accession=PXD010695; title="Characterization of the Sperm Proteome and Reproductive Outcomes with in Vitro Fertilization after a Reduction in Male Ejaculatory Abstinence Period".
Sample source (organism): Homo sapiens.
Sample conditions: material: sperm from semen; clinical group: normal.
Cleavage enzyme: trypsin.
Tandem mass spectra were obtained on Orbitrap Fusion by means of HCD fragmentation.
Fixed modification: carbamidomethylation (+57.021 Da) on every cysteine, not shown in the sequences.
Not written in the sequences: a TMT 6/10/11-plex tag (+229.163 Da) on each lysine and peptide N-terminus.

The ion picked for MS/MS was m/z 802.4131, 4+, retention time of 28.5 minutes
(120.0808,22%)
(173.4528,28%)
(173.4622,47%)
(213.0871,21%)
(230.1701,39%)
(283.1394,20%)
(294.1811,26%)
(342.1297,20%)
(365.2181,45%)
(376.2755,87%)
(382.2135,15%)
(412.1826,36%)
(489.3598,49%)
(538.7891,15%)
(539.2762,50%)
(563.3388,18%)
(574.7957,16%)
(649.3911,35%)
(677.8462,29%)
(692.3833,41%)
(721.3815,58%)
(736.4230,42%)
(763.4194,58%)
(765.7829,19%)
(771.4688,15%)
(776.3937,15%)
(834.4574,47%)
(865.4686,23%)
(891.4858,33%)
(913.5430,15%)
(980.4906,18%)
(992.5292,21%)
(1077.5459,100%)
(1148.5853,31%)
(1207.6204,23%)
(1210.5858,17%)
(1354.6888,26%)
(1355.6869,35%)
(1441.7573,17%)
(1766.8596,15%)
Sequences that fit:
1. SFVEAAGTTNFPANEPPVAPDESCLK, probable, 90%
PTMs: only the fixed ones
Monoisotopic mass: 3205.6007 Da
Matched intensity: 82%
Backbone bonds with an ion: 17 of 25
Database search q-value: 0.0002
Species: Homo sapiens
Marked peaks:
- Imm-F, 120.0808
- int(PD), 213.0871
- tag ion, 230.1701
- int(PAN), 283.1394
- int(PPV), 294.1811
- int(PDE), 342.1297
- int(PPVA), 365.2181
- y1, 376.2755
- int(PANE), 412.1826
- y2, 489.3598
- y7++, 539.2762
- b3, 563.3388
- y8++, 574.7957
- y3, 649.3911
- b4, 692.3833
- y11++, 721.3815
- y4, 736.4230
- b5, 763.4194
- b6, 834.4574
- y5, 865.4686
- b7, 891.4858
- y6, 980.4906
- b8, 992.5292
- y7, 1077.5459
- y8, 1148.5853
- b10, 1207.6204
- b11, 1354.6888
- b11 iso1, 1355.6869
- y11, 1441.7573